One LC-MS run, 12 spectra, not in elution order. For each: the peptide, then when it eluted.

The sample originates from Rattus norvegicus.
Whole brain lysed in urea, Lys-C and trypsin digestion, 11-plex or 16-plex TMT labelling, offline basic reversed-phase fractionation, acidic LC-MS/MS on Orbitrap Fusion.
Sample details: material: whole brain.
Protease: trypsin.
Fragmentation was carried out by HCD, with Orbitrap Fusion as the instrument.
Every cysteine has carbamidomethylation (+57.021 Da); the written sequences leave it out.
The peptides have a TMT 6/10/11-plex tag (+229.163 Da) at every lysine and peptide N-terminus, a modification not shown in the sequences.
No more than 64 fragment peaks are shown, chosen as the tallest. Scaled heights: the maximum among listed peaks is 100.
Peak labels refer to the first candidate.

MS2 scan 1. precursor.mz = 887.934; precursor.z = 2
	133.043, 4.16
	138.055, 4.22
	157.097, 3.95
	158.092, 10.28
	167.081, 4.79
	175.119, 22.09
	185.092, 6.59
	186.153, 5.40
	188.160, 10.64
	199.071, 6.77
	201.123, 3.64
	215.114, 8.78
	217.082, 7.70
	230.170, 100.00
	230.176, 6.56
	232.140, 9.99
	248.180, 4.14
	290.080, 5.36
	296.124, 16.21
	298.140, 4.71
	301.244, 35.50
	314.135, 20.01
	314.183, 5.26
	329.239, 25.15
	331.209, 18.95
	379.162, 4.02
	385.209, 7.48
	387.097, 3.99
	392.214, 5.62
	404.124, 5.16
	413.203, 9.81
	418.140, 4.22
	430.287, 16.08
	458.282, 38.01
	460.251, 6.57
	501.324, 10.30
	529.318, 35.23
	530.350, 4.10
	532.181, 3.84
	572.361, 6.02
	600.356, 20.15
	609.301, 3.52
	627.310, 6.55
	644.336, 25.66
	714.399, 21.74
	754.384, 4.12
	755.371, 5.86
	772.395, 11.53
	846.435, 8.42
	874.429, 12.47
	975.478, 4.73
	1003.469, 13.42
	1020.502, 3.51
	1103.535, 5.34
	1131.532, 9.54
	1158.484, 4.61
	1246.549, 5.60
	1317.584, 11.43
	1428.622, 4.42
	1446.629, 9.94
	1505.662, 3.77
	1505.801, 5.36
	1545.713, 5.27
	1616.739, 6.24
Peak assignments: 175.119 y1 +R | 232.140 y2 +G | 331.209 y3 +V | 460.251 y4 +E | 644.336 y6 +PS | 772.395 y7 +Q | 1246.549 y11 | 1317.584 y12 +A | 1446.629 y13 +E | 329.239 b1 +V | 458.282 b2 +E | 529.318 b3 +A | 600.356 b4 +A | 714.399 b5 +N | 874.429 b6 +C | 1003.469 b7 +E | 1131.532 b8 +Q | 158.092 y1-NH3 | 215.114 y2-NH3 | 314.183 y3-NH3 | 627.310 y6-NH3 | 754.384 y7-H2O | 755.371 y7-NH3 | 1158.484 y10-NH3 | 1428.622 y13-H2O | 301.244 a1 | 430.287 a2 | 501.324 a3 | 572.361 a4 | 846.435 a6 | 975.478 a7 | 1103.535 a8 | 157.097 int(VG) | 167.081 int(PS-H2O) | 185.092 int(PS) | 199.071 int(SE-H2O) | 217.082 int(SE) | 290.080 int(CE) | 296.124 int(PSE-H2O) | 314.135 int(PSE) | 404.124 int(NCE) | 413.203 int(PSEV) | 418.140 int(CEQ) | 532.181 int(NCEQ) | 133.043 Imm-C(cam) | 230.170 tag ion
Interpretation: VEAANCEQPSEVGR
Reliability: 0.99
Not ruled out: -
tR = 18.1 min

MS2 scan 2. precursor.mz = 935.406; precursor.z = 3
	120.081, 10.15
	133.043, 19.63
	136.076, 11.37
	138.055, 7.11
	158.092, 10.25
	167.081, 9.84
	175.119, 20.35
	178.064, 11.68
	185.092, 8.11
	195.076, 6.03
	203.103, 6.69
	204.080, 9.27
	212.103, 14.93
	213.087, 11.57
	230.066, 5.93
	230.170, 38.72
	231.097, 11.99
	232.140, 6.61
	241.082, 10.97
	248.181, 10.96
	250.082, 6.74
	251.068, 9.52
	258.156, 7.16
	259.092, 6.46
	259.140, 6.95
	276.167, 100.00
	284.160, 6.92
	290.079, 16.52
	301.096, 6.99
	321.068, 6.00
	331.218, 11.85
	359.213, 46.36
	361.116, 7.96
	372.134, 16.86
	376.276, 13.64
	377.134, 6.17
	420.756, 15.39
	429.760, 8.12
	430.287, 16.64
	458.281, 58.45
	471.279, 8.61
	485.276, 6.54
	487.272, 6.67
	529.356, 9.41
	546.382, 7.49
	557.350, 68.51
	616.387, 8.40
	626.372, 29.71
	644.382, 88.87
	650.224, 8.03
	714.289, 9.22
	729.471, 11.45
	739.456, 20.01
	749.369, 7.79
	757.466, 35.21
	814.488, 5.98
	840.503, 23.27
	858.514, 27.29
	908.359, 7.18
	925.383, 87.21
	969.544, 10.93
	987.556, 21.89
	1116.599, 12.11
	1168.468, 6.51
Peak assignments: 175.119 y1 +R | 276.167 y2 +T | 714.289 y5 +CYD | 925.383 y7 +PN | 1168.468 y10 +GAD | 359.213 b1 +E | 458.281 b2 +V | 557.350 b3 +V | 644.382 b4 +S | 757.466 b5 +L | 858.514 b6 +T | 987.556 b7 +E | 1116.599 b8 +E | 158.092 y1-NH3 | 258.156 y2-H2O | 259.140 y2-NH3 | 908.359 y7-NH3 | 626.372 b4-H2O | 739.456 b5-H2O | 840.503 b6-H2O | 969.544 b7-H2O | 331.218 a1 | 430.287 a2 | 529.356 a3 | 616.387 a4 | 729.471 a5 | 185.092 int(DP-CO) | 203.103 int(TE-CO) | 212.103 int(PN) | 213.087 int(DP) | 231.097 int(TE) | 241.082 int(EE-H2O) | 259.092 int(EE) | 290.079 int(EC) | 321.068 int(CC) | 361.116 int(CAE) | 372.134 int(PNC) | 650.224 int(PNCYD) | 133.043 Imm-C(cam) | 136.076 Imm-Y | 230.170 tag ion
Interpretation: EVVSLTEECCAEGADPNCYDTR
Reliability: 0.99
Not ruled out: -
tR = 35.7 min

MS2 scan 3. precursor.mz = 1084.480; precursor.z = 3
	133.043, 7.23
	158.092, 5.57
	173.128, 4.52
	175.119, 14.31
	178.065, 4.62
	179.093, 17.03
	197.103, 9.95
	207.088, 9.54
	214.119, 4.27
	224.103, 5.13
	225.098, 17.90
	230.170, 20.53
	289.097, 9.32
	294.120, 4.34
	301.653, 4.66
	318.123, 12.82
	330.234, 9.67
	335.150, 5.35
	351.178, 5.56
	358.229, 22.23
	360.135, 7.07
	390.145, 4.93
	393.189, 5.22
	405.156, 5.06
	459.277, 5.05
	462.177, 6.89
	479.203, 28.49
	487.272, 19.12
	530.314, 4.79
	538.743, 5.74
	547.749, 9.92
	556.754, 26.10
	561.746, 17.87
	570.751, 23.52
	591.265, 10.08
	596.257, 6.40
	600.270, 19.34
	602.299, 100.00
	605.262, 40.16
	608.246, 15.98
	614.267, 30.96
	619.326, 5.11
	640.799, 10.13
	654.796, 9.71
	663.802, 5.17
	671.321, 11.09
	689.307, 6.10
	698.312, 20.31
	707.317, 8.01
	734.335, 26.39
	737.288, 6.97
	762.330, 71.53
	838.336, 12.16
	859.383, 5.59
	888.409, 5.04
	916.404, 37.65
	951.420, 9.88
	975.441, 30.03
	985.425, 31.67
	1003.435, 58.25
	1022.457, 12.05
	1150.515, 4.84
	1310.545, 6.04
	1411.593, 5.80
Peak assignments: 175.119 y1 +R | 335.150 y2 +C | 479.203 y4 +GS | 608.246 y5 +E | 737.288 y6 +E | 838.336 y7 +T | 951.420 y8 +L | 1022.457 y9 +A | 1150.515 y10 +Q | 1310.545 y11 +C | 1411.593 y12 +T | 358.229 b1 +Q | 487.272 b2 +E | 602.299 b3 +D | 762.330 b4 +C | 859.383 b5 +P | 916.404 b6 +G | 1003.435 b7 +S | 570.751 b8++ +H | 614.267 b9++ +S | 663.802 b10++ +V | 707.317 b11++ +S | 158.092 y1-NH3 | 318.123 y2-NH3 | 405.156 y3-NH3 | 462.177 y4-NH3 | 985.425 b7-H2O | 561.746 b8-H2O++ | 605.262 b9-H2O++ | 654.796 b10-H2O++ | 698.312 b11-H2O++ | 330.234 a1 | 459.277 a2 | 734.335 a4 | 888.409 a6 | 975.441 a7 | 197.103 int(SH-CO) | 207.088 int(SH-H2O) | 225.098 int(SH) | 289.097 int(CQ) | 360.135 int(CQA) | 390.145 int(TCQ) | 133.043 Imm-C(cam) | 230.170 tag ion
Interpretation: QEDCPGSHSVSLANETCQALTEEGSCR
Reliability: 0.99
Not ruled out: -
tR = 32.9 min

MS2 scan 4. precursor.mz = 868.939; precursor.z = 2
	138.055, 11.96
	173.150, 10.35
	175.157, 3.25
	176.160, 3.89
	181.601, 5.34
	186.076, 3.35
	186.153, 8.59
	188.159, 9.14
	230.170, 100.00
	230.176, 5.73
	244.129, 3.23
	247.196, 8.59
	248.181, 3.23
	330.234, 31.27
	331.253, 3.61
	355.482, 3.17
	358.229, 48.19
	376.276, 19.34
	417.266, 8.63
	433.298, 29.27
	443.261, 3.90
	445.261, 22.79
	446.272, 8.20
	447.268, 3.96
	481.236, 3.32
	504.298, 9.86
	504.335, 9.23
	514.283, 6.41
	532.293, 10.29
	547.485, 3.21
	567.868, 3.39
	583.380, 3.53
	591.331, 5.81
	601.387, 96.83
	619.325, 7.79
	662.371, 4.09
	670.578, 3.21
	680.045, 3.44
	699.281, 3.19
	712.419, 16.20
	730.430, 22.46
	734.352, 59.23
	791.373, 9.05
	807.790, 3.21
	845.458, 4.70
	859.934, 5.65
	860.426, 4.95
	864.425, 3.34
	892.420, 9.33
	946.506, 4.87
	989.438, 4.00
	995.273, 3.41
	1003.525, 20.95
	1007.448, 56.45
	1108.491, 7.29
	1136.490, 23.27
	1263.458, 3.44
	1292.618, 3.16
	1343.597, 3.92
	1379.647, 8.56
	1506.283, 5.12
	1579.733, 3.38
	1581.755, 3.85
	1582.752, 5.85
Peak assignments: 376.276 y1 +K | 433.298 y2 +G | 504.335 y3 +A | 601.387 y4 +P | 730.430 y5 +E | 845.458 y6 +D | 946.506 y7 +T | 1003.525 y8 +G | 1292.618 y11 +SSD | 1379.647 y12 +S | 358.229 b1 +Q | 445.261 b2 +S | 532.293 b3 +S | 619.325 b4 +S | 734.352 b5 +D | 791.373 b6 +G | 892.420 b7 +T | 1007.448 b8 +D | 1136.490 b9 +E | 583.380 y4-H2O | 712.419 y5-H2O | 514.283 b3-H2O | 989.438 b8-H2O | 1343.597 b12-H2O | 330.234 a1 | 417.266 a2 | 504.298 a3 | 591.331 a4 | 864.425 a7 | 1108.491 a9 | 859.934 p-H2O++ | 860.426 p-NH3++ | 230.170 tag ion
Interpretation: QSSSDGTDEPAGK
Reliability: 0.99
Not ruled out: -
tR = 13.3 min

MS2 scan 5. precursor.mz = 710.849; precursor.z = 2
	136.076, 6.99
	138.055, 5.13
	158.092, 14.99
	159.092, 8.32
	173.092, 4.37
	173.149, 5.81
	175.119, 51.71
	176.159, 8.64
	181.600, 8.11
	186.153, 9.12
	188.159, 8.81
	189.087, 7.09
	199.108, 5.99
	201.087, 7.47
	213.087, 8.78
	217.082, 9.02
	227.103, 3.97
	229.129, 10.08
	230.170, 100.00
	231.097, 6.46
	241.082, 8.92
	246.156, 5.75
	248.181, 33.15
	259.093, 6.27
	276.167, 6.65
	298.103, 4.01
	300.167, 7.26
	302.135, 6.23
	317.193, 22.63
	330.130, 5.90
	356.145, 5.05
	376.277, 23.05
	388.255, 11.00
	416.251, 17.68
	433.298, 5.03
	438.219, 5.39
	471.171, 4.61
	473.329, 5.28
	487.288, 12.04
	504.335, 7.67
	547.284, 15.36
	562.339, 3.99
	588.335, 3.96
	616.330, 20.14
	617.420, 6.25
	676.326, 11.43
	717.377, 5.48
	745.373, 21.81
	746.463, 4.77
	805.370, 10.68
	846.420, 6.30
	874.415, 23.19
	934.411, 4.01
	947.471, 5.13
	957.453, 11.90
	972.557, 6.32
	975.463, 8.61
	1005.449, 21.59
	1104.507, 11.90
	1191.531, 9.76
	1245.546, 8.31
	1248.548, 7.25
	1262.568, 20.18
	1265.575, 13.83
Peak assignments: 175.119 y1 +R | 246.156 y2 +A | 317.193 y3 +A | 547.284 y5 +TE | 676.326 y6 +E | 805.370 y7 +E | 934.411 y8 +E | 1005.449 y9 +A | 416.251 b1 +W | 487.288 b2 +A | 616.330 b3 +E | 745.373 b4 +E | 874.415 b5 +E | 975.463 b6 +T | 1104.507 b7 +E | 158.092 y1-NH3 | 229.129 y2-NH3 | 300.167 y3-NH3 | 957.453 b6-H2O | 388.255 a1 | 588.335 a3 | 717.377 a4 | 846.420 a5 | 947.471 a6 | 173.092 int(AE-CO) | 201.087 int(AE) | 213.087 int(ET-H2O) | 231.097 int(ET) | 241.082 int(EE-H2O) | 259.093 int(EE) | 302.135 int(TEA) | 330.130 int(AEE) | 159.092 Imm-W | 230.170 tag ion
Interpretation: WAEEETEAAR
Reliability: 0.99
Not ruled out: -
tR = 23.9 min

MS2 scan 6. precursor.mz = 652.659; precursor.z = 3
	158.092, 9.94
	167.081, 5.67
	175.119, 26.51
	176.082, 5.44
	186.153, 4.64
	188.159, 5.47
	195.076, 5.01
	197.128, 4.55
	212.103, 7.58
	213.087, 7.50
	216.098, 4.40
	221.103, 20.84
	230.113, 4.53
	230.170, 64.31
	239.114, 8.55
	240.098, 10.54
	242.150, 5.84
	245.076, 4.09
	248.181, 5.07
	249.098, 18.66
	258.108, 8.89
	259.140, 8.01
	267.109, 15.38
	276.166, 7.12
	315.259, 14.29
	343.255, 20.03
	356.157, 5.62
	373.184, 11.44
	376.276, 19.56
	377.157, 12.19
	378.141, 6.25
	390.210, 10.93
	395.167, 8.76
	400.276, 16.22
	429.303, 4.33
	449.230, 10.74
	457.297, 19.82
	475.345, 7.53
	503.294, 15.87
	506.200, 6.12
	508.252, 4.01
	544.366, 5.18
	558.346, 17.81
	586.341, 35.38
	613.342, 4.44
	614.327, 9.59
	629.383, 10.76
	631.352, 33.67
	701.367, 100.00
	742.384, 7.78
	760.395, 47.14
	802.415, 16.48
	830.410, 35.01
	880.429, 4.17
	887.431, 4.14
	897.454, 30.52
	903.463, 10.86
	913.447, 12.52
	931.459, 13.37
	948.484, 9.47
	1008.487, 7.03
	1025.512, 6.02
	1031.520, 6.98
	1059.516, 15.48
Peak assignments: 175.119 y1 +R | 276.166 y2 +T | 390.210 y3 +N | 503.294 y4 +L | 631.352 y5 +Q | 760.395 y6 +E | 897.454 y7 +H | 449.230 y7++ | 1025.512 y8 +Q | 343.255 b1 +L | 400.276 b2 +G | 457.297 b3 +G | 586.341 b4 +E | 701.367 b5 +D | 830.410 b6 +E | 931.459 b7 +T | 1059.516 b8 +Q | 158.092 y1-NH3 | 259.140 y2-NH3 | 373.184 y3-NH3 | 613.342 y5-H2O | 614.327 y5-NH3 | 742.384 y6-H2O | 880.429 y7-NH3 | 1008.487 y8-NH3 | 913.447 b7-H2O | 315.259 a1 | 429.303 a3 | 558.346 a4 | 802.415 a6 | 903.463 a7 | 1031.520 a8 | 212.103 int(TQ-H2O) | 216.098 int(NT) | 230.113 int(TQ) | 239.114 int(HE-CO) | 240.098 int(EQ-H2O) | 242.150 int(QL) | 245.076 int(ED) | 249.098 int(HE-H2O) | 258.108 int(EQ) | 267.109 int(HE) | 377.157 int(QHE-H2O) | 395.167 int(QHE) | 508.252 int(HEQL) | 230.170 tag ion
Interpretation: LGGEDETQHEQLNTR
Reliability: 0.99
Not ruled out: -
tR = 17.8 min

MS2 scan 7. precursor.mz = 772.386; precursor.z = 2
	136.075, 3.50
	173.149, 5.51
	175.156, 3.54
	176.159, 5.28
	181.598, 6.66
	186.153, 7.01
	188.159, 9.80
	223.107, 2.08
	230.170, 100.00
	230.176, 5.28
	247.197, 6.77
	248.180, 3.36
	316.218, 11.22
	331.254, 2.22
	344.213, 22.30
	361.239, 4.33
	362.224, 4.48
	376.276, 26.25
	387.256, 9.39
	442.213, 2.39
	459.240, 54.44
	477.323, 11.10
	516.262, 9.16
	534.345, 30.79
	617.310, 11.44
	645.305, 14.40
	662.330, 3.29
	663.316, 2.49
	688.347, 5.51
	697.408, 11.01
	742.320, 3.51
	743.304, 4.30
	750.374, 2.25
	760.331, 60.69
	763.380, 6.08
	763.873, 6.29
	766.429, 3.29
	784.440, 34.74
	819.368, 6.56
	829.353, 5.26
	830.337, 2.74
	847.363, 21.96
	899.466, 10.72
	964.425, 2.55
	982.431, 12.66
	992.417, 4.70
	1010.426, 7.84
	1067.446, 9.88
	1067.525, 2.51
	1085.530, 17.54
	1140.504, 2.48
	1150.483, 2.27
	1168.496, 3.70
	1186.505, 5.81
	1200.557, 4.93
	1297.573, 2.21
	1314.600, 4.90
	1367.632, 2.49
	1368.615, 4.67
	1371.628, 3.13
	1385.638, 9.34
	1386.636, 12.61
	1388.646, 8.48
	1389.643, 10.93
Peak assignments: 376.276 y1 +K | 477.323 y2 +T | 534.345 y3 +G | 697.408 y4 +Y | 784.440 y5 +S | 899.466 y6 +D | 1085.530 y8 +GE | 1200.557 y9 +D | 344.213 b1 +N | 459.240 b2 +D | 516.262 b3 +G | 645.305 b4 +E | 760.331 b5 +D | 847.363 b6 +S | 1010.426 b7 +Y | 1067.446 b8 +G | 1168.496 b9 +T | 766.429 y5-H2O | 1067.525 y8-H2O | 442.213 b2-NH3 | 742.320 b5-H2O | 743.304 b5-NH3 | 829.353 b6-H2O | 830.337 b6-NH3 | 992.417 b7-H2O | 1150.483 b9-H2O | 316.218 a1 | 617.310 a4 | 819.368 a6 | 982.431 a7 | 1140.504 a9 | 763.380 p-H2O++ | 763.873 p-NH3++ | 136.075 Imm-Y | 230.170 tag ion
Interpretation: NDGEDSYGTK
Reliability: 0.99
Not ruled out: -
tR = 16.3 min

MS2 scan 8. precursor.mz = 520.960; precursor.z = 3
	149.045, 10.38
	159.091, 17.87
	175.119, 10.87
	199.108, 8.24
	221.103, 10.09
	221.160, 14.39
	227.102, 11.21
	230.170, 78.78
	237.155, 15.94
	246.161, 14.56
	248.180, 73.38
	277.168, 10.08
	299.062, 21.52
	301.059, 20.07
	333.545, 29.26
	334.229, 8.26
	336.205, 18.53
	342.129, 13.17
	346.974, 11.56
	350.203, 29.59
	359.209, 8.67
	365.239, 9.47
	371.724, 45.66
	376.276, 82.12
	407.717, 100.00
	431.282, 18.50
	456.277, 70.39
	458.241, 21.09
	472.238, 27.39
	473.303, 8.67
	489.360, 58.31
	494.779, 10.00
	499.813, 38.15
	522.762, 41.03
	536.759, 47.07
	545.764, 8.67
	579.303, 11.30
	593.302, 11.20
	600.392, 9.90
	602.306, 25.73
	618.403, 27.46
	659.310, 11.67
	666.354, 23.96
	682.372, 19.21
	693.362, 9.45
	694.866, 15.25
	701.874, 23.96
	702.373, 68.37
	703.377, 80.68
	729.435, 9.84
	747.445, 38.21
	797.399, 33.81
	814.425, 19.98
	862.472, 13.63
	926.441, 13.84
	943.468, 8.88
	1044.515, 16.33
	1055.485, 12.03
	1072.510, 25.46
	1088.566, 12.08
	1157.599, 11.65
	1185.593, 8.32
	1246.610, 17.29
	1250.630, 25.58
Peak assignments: 376.276 y1 +K | 489.360 y2 +L | 618.403 y3 +E | 747.445 y4 +E | 862.472 y5 +D | 1088.566 y7 +PE | 473.303 b2 +SR | 237.155 b2++ | 350.203 b4++ +PE | 814.425 b5 +D | 407.717 b5++ | 943.468 b6 +E | 472.238 b6++ | 1072.510 b7 +E | 536.759 b7++ | 1185.593 b8 +L | 593.302 b8++ | 600.392 y3-H2O | 729.435 y4-H2O | 456.277 b2-NH3 | 277.168 b3-NH3++ | 682.372 b4-NH3 | 797.399 b5-NH3 | 926.441 b6-NH3 | 1055.485 b7-NH3 | 1044.515 a7 | 1157.599 a8 | 199.108 int(PE-CO) | 227.102 int(PE) | 342.129 int(PED) | 230.170 tag ion
Interpretation: SRPEDEELK
Reliability: 0.99
Not ruled out: -
tR = 16.0 min

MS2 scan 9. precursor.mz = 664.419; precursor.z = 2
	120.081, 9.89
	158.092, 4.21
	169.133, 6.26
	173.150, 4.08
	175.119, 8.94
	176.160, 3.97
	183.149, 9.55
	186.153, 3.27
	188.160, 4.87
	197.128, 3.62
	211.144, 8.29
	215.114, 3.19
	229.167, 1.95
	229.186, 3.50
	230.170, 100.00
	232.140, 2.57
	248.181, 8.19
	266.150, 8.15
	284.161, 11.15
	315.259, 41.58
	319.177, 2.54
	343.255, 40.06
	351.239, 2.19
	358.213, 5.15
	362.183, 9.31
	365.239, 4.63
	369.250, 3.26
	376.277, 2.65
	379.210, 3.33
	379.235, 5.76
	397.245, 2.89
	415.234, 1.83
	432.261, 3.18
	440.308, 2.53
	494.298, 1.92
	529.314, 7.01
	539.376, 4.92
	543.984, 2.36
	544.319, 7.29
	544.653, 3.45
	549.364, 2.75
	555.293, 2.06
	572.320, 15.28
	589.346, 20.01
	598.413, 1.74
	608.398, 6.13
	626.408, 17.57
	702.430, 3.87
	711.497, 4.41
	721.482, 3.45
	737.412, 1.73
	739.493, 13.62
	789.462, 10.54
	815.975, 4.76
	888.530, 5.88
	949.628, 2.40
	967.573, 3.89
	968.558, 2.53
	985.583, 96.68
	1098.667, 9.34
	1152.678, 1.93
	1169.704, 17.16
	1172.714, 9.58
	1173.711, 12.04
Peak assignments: 175.119 y1 +R | 232.140 y2 +G | 379.210 y3 +F | 589.346 y5 +PL | 702.430 y6 +I | 789.462 y7 +S | 888.530 y8 +V | 985.583 y9 +P | 343.255 b1 +L | 440.308 b2 +P | 539.376 b3 +V | 626.408 b4 +S | 739.493 b5 +I | 949.628 b7 +PL | 158.092 y1-NH3 | 215.114 y2-NH3 | 362.183 y3-NH3 | 572.320 y5-NH3 | 967.573 y9-H2O | 968.558 y9-NH3 | 608.398 b4-H2O | 721.482 b5-H2O | 315.259 a1 | 598.413 a4 | 711.497 a5 | 169.133 int(PV-CO) | 183.149 int(IP-CO) | 197.128 int(PV) | 211.144 int(IP) | 266.150 int(PVS-H2O) | 284.161 int(PVS) | 358.213 int(PLF) | 397.245 int(PVSI) | 415.234 int(PLFG) | 494.298 int(PVSIP) | 120.081 Imm-F | 230.170 tag ion
Interpretation: LPVSIPLFGR
Reliability: 0.99
Not ruled out: -
tR = 56.7 min

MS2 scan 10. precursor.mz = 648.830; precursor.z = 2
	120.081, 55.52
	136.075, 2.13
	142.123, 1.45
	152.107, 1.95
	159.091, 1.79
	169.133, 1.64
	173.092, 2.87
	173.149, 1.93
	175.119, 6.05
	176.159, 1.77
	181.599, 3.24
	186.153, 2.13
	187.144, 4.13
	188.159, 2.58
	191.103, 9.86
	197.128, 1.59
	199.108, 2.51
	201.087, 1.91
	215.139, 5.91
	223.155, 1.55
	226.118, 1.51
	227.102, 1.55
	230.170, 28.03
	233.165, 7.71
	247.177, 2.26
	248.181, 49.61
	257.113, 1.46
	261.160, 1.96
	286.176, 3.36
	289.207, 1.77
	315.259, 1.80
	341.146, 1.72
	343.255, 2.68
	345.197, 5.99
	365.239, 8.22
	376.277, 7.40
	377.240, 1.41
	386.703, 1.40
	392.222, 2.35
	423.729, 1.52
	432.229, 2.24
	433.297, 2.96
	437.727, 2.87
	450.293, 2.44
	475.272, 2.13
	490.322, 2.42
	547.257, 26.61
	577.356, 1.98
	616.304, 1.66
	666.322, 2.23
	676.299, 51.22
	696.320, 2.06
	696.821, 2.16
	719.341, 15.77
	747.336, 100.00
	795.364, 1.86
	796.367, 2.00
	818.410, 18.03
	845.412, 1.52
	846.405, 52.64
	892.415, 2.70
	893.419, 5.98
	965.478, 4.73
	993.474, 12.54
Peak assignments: 191.103 y2 +TA | 345.197 b1 +D | 432.229 b2 +S | 547.257 b3 +D | 676.299 b4 +E | 747.336 b5 +A | 846.405 b6 +V | 993.474 b7 +F | 173.092 y2-H2O | 286.176 y3-H2O | 719.341 a5 | 818.410 a6 | 965.478 a7 | 187.144 int(LT-CO) | 197.128 int(LT-H2O) | 201.087 int(EA) | 215.139 int(LT) | 233.165 int(FL-CO) | 261.160 int(FL) | 120.081 Imm-F | 230.170 tag ion
Interpretation: DSDEAVFLTA
Reliability: 0.99
Not ruled out: -
tR = 44.5 min

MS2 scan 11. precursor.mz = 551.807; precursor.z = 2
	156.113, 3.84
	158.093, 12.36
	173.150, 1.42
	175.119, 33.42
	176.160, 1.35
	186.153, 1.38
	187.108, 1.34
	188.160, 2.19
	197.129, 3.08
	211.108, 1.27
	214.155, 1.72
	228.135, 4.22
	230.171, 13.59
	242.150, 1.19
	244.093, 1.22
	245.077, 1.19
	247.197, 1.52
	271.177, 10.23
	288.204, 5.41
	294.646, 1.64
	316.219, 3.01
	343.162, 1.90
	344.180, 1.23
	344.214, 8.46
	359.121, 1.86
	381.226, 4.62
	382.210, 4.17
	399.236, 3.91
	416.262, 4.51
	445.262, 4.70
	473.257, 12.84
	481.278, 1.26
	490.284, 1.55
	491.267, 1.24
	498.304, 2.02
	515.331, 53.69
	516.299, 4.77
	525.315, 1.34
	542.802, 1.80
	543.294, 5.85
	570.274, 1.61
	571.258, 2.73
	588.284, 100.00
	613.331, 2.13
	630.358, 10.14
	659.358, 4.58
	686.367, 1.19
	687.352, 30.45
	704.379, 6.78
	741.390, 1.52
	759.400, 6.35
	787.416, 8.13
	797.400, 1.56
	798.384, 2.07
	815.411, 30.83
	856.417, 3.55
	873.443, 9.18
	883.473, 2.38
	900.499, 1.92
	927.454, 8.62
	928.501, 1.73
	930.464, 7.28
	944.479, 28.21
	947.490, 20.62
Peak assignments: 175.119 y1 +R | 288.204 y2 +L | 416.262 y3 +Q | 515.331 y4 +V | 630.358 y5 +D | 759.400 y6 +E | 344.214 b1 +N | 473.257 b2 +E | 588.284 b3 +D | 687.352 b4 +V | 815.411 b5 +Q | 928.501 b6 +L | 158.093 y1-NH3 | 271.177 y2-NH3 | 399.236 y3-NH3 | 498.304 y4-NH3 | 613.331 y5-NH3 | 741.390 y6-H2O | 570.274 b3-H2O | 571.258 b3-NH3 | 797.400 b5-H2O | 798.384 b5-NH3 | 316.219 a1 | 445.262 a2 | 659.358 a4 | 787.416 a5 | 900.499 a6 | 542.802 p-H2O++ | 543.294 p-NH3++ | 214.155 int(QL-CO) | 228.135 int(VQ) | 242.150 int(QL) | 245.077 int(ED) | 343.162 int(DVQ) | 230.171 tag ion
Interpretation: NEDVQLR
Reliability: 0.99
Not ruled out: -
tR = 16.4 min

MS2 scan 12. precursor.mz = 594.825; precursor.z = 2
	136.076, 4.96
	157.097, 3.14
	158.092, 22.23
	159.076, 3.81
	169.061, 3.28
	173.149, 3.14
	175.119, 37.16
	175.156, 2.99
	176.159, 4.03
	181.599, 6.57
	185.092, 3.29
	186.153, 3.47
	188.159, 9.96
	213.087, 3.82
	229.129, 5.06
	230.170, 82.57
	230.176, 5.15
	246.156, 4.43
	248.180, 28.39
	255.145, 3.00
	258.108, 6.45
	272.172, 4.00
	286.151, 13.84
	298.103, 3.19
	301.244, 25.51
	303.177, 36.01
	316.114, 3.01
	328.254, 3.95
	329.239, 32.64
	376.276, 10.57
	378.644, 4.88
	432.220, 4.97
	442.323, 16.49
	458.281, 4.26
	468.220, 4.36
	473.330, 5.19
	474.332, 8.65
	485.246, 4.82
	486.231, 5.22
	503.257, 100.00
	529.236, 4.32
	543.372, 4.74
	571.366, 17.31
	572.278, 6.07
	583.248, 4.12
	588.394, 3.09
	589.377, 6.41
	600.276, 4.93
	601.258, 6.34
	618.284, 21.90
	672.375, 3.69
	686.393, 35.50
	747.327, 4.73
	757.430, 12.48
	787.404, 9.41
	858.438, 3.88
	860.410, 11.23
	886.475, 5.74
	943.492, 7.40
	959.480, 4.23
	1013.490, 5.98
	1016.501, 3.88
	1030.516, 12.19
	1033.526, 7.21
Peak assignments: 175.119 y1 +R | 303.177 y2 +Q | 432.220 y3 +E | 503.257 y4 +A | 618.284 y5 +D | 747.327 y6 +E | 860.410 y7 +L | 329.239 b1 +V | 442.323 b2 +L | 571.366 b3 +E | 686.393 b4 +D | 757.430 b5 +A | 886.475 b6 +E | 158.092 y1-NH3 | 286.151 y2-NH3 | 485.246 y4-H2O | 486.231 y4-NH3 | 600.276 y5-H2O | 601.258 y5-NH3 | 301.244 a1 | 543.372 a3 | 258.108 int(EQ) | 298.103 int(EDA-H2O) | 316.114 int(EDA) | 230.170 tag ion
Interpretation: VLEDAEQR
Reliability: 0.99
Not ruled out: -
tR = 20.0 min